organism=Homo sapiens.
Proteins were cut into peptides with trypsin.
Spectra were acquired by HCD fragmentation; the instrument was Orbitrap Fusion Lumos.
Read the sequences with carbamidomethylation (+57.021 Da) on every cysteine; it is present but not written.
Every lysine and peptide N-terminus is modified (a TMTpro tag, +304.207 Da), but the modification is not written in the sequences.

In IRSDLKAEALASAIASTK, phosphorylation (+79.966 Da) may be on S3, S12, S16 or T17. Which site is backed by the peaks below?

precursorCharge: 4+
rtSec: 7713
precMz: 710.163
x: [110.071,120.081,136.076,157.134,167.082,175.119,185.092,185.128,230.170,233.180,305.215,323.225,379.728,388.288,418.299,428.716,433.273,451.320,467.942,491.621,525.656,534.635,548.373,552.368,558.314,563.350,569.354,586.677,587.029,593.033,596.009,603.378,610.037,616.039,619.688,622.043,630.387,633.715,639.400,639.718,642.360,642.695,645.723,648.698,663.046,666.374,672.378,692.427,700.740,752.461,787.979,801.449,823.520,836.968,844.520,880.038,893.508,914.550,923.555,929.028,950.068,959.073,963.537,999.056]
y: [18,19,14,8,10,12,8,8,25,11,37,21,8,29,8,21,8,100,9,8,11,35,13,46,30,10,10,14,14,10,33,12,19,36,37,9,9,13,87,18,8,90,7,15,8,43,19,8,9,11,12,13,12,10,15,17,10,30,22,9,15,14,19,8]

The modification lies on S3, hence IRS[Phospho]DLKAEALASAIASTK. The assignment to S3 agrees with b8(3+) at 534.635, b10(3+) at 596.009 and b11(3+) at 619.688, while the assignment to S12 does not. Ion evidence (b8(3+) at 534.635, b11(3+) at 619.688 and y3 at 639.400) fits S3, not S16. S3, not T17, is consistent with y2 at 552.368, b11(3+) at 619.688 and y3 at 639.400.

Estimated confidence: 99%
Ion assignments:
ion	m/z
int AL-28	157.13
int AL	185.13
intact tag	305.22
b4-98(2+)	379.73
b1	418.30
b4(2+)	428.72
y1	451.32
b6(3+)	467.94
b7(3+)	491.62
b8(3+)	534.64
y2	552.37
b9(3+)	558.31
b10(3+)	596.01
b11(3+)	619.69
y3	639.40
b12(3+)	648.70
b13(3+)	672.38
y4-18	692.43
b8-98(2+)	752.46
b9-98(2+)	787.98
b8(2+)	801.45
y5	823.52
b9(2+)	836.97
b10-98(2+)	844.52
b11-98(2+)	880.04
b10(2+)	893.51
b12-98(2+)	923.56
b11(2+)	929.03
b13-98(2+)	959.07
b12-18(2+)	963.54
b13-18(2+)	999.06